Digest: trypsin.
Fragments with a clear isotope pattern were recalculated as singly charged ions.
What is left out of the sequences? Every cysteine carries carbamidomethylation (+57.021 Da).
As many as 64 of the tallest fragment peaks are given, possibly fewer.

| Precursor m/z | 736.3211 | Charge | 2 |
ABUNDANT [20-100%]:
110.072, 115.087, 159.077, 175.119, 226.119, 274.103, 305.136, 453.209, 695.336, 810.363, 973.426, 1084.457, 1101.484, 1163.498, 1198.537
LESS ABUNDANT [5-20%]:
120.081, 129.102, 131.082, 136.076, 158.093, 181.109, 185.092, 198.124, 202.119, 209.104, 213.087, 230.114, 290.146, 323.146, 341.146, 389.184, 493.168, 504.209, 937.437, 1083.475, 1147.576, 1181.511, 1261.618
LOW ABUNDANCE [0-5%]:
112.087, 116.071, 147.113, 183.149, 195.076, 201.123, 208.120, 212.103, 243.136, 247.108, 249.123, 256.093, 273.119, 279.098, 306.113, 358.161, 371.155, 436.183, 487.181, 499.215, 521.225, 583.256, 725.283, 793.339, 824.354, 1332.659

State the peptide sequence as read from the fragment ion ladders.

Charge 2+ and m/z 736.3211 put the neutral mass of the precursor at 1470.628 Da.

y ladder, read from the C-terminal end, beginning with water plus a proton (19.018):
y1 175.119: +156.101 = R
y2 290.146: +115.027 = D
y3 453.209: +163.063 = Y
y5 695.336: +242.127 = possibly E + L/I, or K + N
y6 810.363: +115.027 = D
y7 973.426: +163.063 = Y
y8 1101.484: +128.058 = Q
y9 1198.537: +97.053 = P
Gap between the last y ion and the whole peptide (MH+): 273.10 = possibly C(+57.02) + L/I, or S + W

The b series goes from the N-terminus, and its starting value is a proton (1.007):
b2 159.077: +158.070 = possibly A + S, or G + T
b3 274.103: +115.026 = D
b4 371.155: +97.052 = P
b5 499.215: +128.060 = Q

Combined: [gap 158.070]DPQYD[gap 242.127]YDR. These steps give only the mass of each gap.

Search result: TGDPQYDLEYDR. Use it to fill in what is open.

TG weighs 158.069, for the gap of 158.070.
LE weighs 242.127, for the gap of 242.127.
Peptide mass: 1470.626 Da (calculated).

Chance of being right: 99%
Peak labels: 112.087 (immonium R-NH3); 131.082 (a2+); 136.076 (immonium Y); 158.093 (y1-NH3+); 159.077 (b2+); 175.119 (y1+); 185.092 (internal DP-CO); 198.124 (internal PQ-CO); 213.087 (internal DP); 226.119 (internal PQ); 243.136 (internal LE); 256.093 (b3-H2O+); 273.119 (y2-NH3+); 274.103 (b3+); 279.098 (internal YD); 290.146 (y2+); 341.146 (internal DPQ); 358.161 (internal DLE); 371.155 (b4+); 389.184 (internal PQY); 436.183 (y3-NH3+); 453.209 (y3+); 499.215 (b5+); 504.209 (internal DPQY); 521.225 (internal YDLE); 695.336 (y5+); 793.339 (y6-NH3+); 810.363 (y6+); 973.426 (y7+); 1083.475 (y8-H2O+); 1084.457 (y8-NH3+); 1101.484 (y8+); 1181.511 (y9-NH3+); 1198.537 (y9+)